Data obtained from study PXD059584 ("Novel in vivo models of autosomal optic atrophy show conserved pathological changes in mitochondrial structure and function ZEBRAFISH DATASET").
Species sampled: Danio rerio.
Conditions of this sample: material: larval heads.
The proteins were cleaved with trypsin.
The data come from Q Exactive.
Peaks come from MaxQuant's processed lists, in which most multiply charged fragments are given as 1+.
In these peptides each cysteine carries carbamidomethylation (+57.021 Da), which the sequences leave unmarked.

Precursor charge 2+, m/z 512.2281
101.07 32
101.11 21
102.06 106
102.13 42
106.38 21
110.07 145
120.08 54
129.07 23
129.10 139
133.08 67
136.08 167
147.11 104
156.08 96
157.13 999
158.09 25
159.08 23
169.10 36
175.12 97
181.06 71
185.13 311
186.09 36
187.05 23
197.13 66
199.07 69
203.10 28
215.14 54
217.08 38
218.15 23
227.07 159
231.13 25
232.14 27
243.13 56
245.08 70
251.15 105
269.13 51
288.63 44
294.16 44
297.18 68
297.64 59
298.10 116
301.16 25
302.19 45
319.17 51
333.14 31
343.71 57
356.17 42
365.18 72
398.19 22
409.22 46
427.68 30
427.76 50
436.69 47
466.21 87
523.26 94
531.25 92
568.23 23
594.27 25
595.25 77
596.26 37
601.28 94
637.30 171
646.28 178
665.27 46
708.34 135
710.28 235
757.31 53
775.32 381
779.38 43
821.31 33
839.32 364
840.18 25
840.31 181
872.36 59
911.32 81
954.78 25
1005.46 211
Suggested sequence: ALEDEM[Oxidation]SGR, 0.90
Formula: C39H66N12O18S
Protein's organism: Danio rerio
Observed mass: 1022.442 Da
Residues the ladder does not order: A1-L2
Peak identities: 102.06 is immonium E; 157.13 is a2; 158.09 is y1-NH3; 175.12 is y1; 185.13 is b2; 232.14 is y2; 301.16 is y3-H2O; 319.17 is y3; 466.21 is y4; 531.25 is y5-CH4SO; 595.25 is y5; 646.28 is y6-CH4SO; 710.28 is y6; 775.32 is y7-CH4SO; 821.31 is y7-H2O; 839.32 is y7